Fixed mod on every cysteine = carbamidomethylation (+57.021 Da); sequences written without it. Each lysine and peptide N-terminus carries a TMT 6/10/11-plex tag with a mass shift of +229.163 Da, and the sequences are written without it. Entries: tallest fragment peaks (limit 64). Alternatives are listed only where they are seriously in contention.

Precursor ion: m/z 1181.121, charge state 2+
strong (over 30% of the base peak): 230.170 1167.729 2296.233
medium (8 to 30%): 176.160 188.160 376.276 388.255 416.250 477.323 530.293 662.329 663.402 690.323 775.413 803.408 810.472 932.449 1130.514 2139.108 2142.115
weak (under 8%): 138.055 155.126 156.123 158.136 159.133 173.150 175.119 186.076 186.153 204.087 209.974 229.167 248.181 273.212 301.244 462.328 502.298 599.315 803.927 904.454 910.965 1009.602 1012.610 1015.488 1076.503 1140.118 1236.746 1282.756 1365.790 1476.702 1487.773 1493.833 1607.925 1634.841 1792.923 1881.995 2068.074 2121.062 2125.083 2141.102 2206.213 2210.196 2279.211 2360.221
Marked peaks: 230.170 [intact tag], 376.276 [y1], 388.255 [a1], 416.250 [b1], 477.323 [y2], 502.298 [a2], 530.293 [b2], 662.329 [a3], 663.402 [y3], 690.323 [b3], 775.413 [a4], 803.408 [b4], 810.472 [y4], 904.454 [a5], 932.449 [b5], 1015.488 [b6-CH4SO], 1130.514 [b7-CH4SO], 1167.729 [y5], 1282.756 [y6], 1365.790 [y7-CH4SO], 1487.773 [b8-CH4SO], 1607.925 [y9-CH4SO], 1634.841 [b9-CH4SO], 1881.995 [y11-CH4SO]
Peptide: WNCIEM(ox)DKFWTK
ID confidence: 0.99
Modifications: oxidation on M6
Molecular formula: C100[13C]12H168N21[15N]3O27S2
Backbone bonds with an ion: 11 of 11
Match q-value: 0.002
Order not fixed by the main ion series: none

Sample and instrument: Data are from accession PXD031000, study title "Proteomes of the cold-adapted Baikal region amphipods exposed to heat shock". Sample details: organism: Eulimnogammarus cyaneus; material: whole body; mixed conditions: heat shock (24.6 °C, 24 h), control 6 °C before and after exposition, pooled reference. Digestion enzyme: trypsin. The instrument was Q Exactive. Multiply charged fragments may be listed at their singly charged m/z, since the data were charge-deconvoluted.